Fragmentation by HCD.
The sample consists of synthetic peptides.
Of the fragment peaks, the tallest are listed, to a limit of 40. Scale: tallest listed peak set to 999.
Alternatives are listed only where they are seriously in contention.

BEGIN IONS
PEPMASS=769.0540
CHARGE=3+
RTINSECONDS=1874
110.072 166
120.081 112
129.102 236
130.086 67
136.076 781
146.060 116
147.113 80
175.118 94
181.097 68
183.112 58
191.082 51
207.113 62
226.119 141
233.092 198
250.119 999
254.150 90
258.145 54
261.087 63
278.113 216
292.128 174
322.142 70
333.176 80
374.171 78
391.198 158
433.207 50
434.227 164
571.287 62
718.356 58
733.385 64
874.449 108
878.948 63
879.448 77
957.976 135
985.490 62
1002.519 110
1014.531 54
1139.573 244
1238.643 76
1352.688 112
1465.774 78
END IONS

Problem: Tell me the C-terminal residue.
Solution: Residue: lysine (K).

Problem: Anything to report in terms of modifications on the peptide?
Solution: Nope.

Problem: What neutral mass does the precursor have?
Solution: That works out to 2304.140 Da: (m/z − 1.00728) × 3.

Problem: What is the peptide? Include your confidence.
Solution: NYLSAYQLNVHQRFHTGEK, 0.99

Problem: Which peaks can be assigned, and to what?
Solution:
* 147.113 = y1
* 333.176 = y3
* 434.227 = y4
* 571.287 = y5
* 718.356 = y6
* 874.449 = y7
* 1002.519 = y8
* 1139.573 = y9
* 1238.643 = y10
* 1352.688 = y11
* 1465.774 = y12
* 733.385 = y12^2
* 878.948 = y14^2
* 957.976 = y16^2
* 1014.531 = y17^2
* 278.113 = b2
* 391.198 = b3
* 129.102 = y1-H2O
* 130.086 = y1-NH3
* 258.145 = y2-H2O
* 985.490 = y8-NH3
* 261.087 = b2-NH3
* 374.171 = b3-NH3
* 250.119 = a2
* 292.128 = int. YQ
* 322.142 = int. SAY
* 110.072 = imm. H
* 120.081 = imm. F
* 136.076 = imm. Y
* 879.448 = y14^2 M+1

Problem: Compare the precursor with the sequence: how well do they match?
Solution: We calculate m/z 769.0539, so the error is +0.1 ppm.

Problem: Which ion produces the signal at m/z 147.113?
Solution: The peak at m/z 147.113 is y1: the last residue (K), charge 1+.

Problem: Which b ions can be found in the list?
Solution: b2 and b3.